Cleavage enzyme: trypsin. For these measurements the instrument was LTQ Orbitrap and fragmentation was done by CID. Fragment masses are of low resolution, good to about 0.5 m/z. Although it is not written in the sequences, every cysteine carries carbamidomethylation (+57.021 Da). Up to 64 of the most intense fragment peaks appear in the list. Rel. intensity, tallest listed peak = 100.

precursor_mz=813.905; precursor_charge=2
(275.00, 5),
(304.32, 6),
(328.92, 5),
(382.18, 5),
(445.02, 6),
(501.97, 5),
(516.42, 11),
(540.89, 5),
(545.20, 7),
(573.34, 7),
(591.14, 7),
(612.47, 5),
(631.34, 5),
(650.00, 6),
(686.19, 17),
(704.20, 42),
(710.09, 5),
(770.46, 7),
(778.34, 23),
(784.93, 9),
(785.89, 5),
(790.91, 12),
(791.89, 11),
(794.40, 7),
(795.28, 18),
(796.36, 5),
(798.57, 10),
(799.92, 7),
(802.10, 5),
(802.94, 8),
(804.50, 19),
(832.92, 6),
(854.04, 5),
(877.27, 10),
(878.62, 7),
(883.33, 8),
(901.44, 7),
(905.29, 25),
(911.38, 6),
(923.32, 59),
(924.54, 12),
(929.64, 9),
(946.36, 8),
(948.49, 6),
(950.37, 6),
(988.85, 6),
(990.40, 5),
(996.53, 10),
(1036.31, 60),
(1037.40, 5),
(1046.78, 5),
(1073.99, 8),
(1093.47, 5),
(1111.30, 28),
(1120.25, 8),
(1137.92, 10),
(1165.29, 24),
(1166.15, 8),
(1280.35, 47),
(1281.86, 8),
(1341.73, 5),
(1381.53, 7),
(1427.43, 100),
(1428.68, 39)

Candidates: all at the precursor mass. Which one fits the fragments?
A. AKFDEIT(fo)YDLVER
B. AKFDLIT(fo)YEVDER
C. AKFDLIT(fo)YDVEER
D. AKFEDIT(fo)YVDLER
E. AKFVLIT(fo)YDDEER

Best fit: A
b and y ions matched in the spectrum: 16 for A, 5 for B, 5 for C, 12 for D and 5 for E.

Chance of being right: 90%
Annotation:
| m/z | ion |
|---|---|
| 516.42 | y4 |
| 631.34 | y5 |
| 794.40 | y6 |
| 923.32 | y7 |
| 1036.31 | y8 |
| 1165.29 | y9 |
| 1280.35 | y10 |
| 1427.43 | y11 |
| 778.34 | y12 2+ |
| 591.14 | b5 |
| 704.20 | b6 |
| 996.53 | b8 |
| 1111.30 | b9 |
| 905.29 | y7-H2O |
| 328.92 | b3-H2O |
| 445.02 | b4-NH3 |
| 686.19 | b6-H2O |
| 1093.47 | b9-H2O |
| 804.50 | p-H2O 2+ |
| 1037.40 | y8 isotope |
| 1166.15 | y9 isotope |